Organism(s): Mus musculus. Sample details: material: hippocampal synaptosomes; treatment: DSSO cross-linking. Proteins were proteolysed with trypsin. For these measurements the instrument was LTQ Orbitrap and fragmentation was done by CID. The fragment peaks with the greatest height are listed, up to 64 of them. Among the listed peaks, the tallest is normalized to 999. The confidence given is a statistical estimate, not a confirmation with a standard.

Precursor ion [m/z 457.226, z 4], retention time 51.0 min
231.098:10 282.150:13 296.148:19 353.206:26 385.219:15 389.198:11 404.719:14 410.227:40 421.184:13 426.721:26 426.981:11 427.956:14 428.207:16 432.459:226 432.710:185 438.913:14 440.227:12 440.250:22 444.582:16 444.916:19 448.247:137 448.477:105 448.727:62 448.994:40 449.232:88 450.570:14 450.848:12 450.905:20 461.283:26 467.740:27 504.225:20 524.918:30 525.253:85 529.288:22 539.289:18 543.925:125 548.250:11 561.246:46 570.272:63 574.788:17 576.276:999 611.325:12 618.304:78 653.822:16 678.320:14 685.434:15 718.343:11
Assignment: VPGHEASVDDNPFGTRK
Est. probability: 0.99
Modified residues: none | Chemical formula: C78H120N24O27 | Calculated monoisotopic mass: 1824.8755 Da | Share of listed intensity explained: 71% | Backbone bonds with an ion: 12 of 16 | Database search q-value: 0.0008 | From protein: Liprin-beta-1 (Ppfibp1, Q8C8U0) | Position in protein: 464-480 | Taxon: Mus musculus | Measured neutral mass: 1824.875 Da | Order not shown by the fragments: P12-F13, G14-K17
Assignments:
296.148: b6++
353.206: y6++
389.198: b8++
410.227: y7++
421.184: internal PGHE
432.459: y16++++
432.710: y16++++ iso1
461.283: y4+
467.740: y8++
504.225: b10++
524.918: y14+++
525.253: y9++
543.925: y15+++
561.246: b11++
574.788: y10++
576.276: y16+++
618.304: y11++
653.822: y12++
678.320: b7+
718.343: y13++